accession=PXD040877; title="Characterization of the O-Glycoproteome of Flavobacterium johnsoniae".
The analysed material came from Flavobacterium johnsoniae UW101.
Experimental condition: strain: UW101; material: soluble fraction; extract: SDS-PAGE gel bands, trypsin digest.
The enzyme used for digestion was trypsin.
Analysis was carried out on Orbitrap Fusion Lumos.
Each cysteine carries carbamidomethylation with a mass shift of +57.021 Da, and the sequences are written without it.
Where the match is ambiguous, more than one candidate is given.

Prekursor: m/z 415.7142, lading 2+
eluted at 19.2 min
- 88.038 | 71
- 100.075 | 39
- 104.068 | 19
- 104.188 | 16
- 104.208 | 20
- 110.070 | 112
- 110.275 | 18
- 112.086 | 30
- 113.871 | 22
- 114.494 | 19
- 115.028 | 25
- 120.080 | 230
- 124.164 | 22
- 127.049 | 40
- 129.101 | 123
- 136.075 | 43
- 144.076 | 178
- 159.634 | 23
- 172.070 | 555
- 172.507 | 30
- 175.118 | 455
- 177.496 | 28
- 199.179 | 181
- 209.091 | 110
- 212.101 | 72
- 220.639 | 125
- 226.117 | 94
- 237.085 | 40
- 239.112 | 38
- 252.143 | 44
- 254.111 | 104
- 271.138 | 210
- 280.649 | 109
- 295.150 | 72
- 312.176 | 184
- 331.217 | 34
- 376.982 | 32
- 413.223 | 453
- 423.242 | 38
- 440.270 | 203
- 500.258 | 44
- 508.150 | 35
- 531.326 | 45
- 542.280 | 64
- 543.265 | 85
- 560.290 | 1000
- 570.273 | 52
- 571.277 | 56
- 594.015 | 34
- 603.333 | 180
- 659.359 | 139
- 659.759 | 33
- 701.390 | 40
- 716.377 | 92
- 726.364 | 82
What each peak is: y1 at 175.118; y2 at 312.176; y3 at 413.223; y4 at 560.290; y4²⁺ at 280.649; y5 at 659.359; y6 at 716.377; b2 at 172.070; b3 at 271.138; y2-NH3 at 295.150; y4-H2O at 542.280; y4-NH3 at 543.265; b3-NH3 at 254.111; a2 at 144.076; int TH at 239.112; immonium H at 110.070; immonium R-NH3 at 112.086; immonium F at 120.080
What it could be:
1. NGVFTHR [very high]
Precursor error: -6.8 ppm; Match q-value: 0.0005; Source protein: Catalase-peroxidase (katG, A5FD11); Protein positions: 659-665; Organism: Flavobacterium johnsoniae; Order not fixed by the main ion series: none